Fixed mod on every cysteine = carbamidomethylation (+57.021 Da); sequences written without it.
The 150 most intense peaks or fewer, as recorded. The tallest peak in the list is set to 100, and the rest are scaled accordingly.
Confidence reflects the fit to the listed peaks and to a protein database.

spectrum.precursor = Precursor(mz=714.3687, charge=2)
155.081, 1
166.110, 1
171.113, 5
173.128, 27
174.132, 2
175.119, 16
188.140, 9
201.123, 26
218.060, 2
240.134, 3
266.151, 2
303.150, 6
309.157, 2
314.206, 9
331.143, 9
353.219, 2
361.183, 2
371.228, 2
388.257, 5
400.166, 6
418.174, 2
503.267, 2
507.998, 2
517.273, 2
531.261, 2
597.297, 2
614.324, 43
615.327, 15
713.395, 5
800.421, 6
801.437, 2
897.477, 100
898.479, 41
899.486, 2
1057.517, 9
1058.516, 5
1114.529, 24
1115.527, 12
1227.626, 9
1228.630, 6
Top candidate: SILGCPSVPGVADR
Posterior probability: 99%
Other candidates: none in contention
Modifications: only the fixed ones | Molecular formula: C60H102N18O20S | Calculated mass: 1426.7238 Da | Error: -0.7 ppm | Bond coverage: 9 of 13 | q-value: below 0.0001 | Source protein: Probable carbamoyl transferase (PA5005, Q9HUG0) | Location: 433-446 | Measured neutral mass: 1426.723 Da
Peak identities:
y1	175.119
y3	361.183
y5	517.273
y6	614.324
y8	800.421
y9	897.477
y10	1057.517
y11	1114.529
b2	201.123
b3	314.206
b4	371.228
b5	531.261
y6-NH3	597.297
b4-H2O	353.219
a2	173.128
a5	503.267
internal PG	155.081
internal LG	171.113
internal GC	218.060
internal LGC	331.143
a2 iso1	174.132
y6 iso1	615.327
y9 iso1	898.479
y9 iso2	899.486
y10 iso1	1058.516
y11 iso1	1115.527

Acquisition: The sample was taken from Pseudomonas aeruginosa PAO1. Proteins were proteolysed with trypsin. Source instrument: Q Exactive.